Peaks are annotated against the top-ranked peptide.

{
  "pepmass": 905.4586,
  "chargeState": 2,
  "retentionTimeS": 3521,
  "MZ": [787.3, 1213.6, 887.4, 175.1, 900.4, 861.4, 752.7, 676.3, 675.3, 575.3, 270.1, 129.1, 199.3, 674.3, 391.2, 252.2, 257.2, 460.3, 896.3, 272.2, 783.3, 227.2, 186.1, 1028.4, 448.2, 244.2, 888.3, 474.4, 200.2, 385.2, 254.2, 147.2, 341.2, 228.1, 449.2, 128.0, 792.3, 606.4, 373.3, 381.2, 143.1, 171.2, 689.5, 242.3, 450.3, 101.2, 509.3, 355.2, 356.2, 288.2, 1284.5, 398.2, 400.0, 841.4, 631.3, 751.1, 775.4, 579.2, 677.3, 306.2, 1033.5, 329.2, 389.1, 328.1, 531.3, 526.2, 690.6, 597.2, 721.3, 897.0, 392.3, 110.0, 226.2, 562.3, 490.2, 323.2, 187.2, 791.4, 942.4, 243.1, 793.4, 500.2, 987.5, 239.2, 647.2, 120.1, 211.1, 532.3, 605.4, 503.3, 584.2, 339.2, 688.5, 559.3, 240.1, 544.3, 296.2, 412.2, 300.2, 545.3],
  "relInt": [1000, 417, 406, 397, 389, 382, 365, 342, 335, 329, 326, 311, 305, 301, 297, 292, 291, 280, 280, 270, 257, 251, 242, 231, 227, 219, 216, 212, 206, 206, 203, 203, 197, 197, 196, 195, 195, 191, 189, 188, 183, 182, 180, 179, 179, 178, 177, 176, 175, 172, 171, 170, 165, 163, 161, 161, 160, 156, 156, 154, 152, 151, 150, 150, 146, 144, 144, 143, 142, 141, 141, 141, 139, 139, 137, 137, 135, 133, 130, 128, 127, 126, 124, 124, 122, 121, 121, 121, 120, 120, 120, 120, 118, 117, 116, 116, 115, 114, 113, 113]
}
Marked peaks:
175.1 → y1 +R
288.2 → y2 +L
389.1 → y3 +T
460.3 → y4 +A
575.3 → y5 +D
787.3 → y7 +PD
900.4 → y8 +L
1028.4 → y9 +Q
1213.6 → y11 +GQ
1284.5 → y12 +A
270.1 → b2 +(+42.01)-LN
341.2 → b3 +A
398.2 → b4 +G
526.2 → b5 +Q
597.2 → b6 +A
252.2 → b2-H2O
323.2 → b3-H2O
381.2 → b4-NH3
579.2 → b6-H2O
128.0 → a1
896.3 → prec-H2O 2+
First choice: (+42.01)-LNAGQAGQQLPDDATLR
Reliability: 80%
Observed mass: 1808.903 Da

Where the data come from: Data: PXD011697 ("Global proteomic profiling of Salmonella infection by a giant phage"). In terms of species, the sample is from Salmonella phage SPN3US. Conditions of this sample: material: cells; medium: M9CA medium with glucose. The peptides come from proteins digested with trypsin. Data acquired on Orbitrap Fusion Lumos. MS2 resolution: low (0.5 m/z tolerance).